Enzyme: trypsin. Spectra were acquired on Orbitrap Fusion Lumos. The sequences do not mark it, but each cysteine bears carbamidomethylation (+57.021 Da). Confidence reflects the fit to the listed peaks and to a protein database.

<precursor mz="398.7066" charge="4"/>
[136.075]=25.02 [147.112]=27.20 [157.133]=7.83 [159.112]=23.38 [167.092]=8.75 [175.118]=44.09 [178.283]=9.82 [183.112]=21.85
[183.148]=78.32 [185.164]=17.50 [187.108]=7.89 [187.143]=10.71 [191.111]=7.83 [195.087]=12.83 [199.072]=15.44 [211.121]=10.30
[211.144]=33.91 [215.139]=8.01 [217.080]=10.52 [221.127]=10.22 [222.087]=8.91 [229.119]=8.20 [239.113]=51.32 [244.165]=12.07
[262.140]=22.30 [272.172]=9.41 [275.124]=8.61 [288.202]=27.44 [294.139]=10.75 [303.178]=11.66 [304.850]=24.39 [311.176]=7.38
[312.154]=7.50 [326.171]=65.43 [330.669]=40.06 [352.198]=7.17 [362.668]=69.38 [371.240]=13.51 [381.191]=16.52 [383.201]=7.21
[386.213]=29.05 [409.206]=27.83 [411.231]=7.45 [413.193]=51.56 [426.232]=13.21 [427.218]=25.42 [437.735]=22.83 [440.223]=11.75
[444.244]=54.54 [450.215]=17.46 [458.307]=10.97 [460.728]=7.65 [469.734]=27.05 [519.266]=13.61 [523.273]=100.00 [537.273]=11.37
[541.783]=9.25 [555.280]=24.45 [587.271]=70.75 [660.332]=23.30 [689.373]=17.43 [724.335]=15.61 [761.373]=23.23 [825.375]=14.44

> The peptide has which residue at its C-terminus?
Arginine, symbol R.

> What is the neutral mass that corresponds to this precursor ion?
The calculation (m/z − 1.00728) × 4 returns 1590.797 Da.

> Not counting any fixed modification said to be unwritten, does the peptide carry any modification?
Yes, record oxidation on M11.

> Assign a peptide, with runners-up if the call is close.
PIDTQVITHHM(+15.99)QR
Confidence: 0.99
Other possibilities: none close

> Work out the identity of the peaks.
175.118: y1, 303.178: y2, 450.215: y3, 587.271: y4, 294.139: y4^2+, 724.335: y5, 362.668: y5^2+, 825.375: y6, 413.193: y6^2+, 469.734: y7^2+, 519.266: y8^2+, 211.144: b2, 326.171: b3, 427.218: b4, 555.280: b5, 386.213: y3-CH4SO, 523.273: y4-CH4SO, 262.140: y4-CH4SO^2+, 660.332: y5-CH4SO, 330.669: y5-CH4SO^2+, 761.373: y6-CH4SO, 381.191: y6-CH4SO^2+, 437.735: y7-CH4SO^2+, 460.728: y7-H2O^2+, 409.206: b4-H2O, 183.148: a2, 187.143: int. IT-CO, 199.072: int. DT-H2O, 215.139: int. IT, 217.080: int. DT, 229.119: int. ID, 239.113: int. TH, 275.124: int. HH, 352.198: int. ITH